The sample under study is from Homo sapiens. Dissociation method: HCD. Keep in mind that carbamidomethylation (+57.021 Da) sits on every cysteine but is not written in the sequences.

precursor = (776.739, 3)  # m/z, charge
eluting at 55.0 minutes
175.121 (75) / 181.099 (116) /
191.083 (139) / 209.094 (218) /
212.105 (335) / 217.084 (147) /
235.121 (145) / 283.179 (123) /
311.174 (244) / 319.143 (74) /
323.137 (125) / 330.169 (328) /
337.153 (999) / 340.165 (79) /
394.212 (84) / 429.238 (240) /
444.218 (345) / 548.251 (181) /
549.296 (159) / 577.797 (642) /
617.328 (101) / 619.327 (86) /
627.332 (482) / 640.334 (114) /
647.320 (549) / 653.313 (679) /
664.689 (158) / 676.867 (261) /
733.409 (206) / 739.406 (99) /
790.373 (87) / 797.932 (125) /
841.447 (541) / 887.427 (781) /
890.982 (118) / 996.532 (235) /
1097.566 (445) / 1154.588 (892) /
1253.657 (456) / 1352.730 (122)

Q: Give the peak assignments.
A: 175.121 = y1 | 653.313 = y5 | 790.373 = y6 | 887.427 = y7 | 444.218 = y7++ | 1097.566 = y9 | 1154.588 = y10 | 577.797 = y10++ | 1253.657 = y11 | 627.332 = y11++ | 1352.730 = y12 | 676.867 = y12++ | 733.409 = y13++ | 797.932 = y14++ | 841.447 = y15++ | 890.982 = y16++ | 996.532 = y18++ | 664.689 = y18+++ | 209.094 = b2 | 337.153 = b3 | 548.251 = b5 | 647.320 = b6 | 191.083 = b2-H2O | 319.143 = b3-H2O | 181.099 = a2 | 619.327 = a6 | 212.105 = int. PN | 217.084 = int. SE | 235.121 = int. PH | 311.174 = int. PNV | 330.169 = int. SEL | 340.165 = int. QPN | 429.238 = int. VSEL | 640.334 = int. PNVSEL

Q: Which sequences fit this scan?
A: [-17.0265]-QPQPNVSELVVGPLPHPSYMR [high, 99%]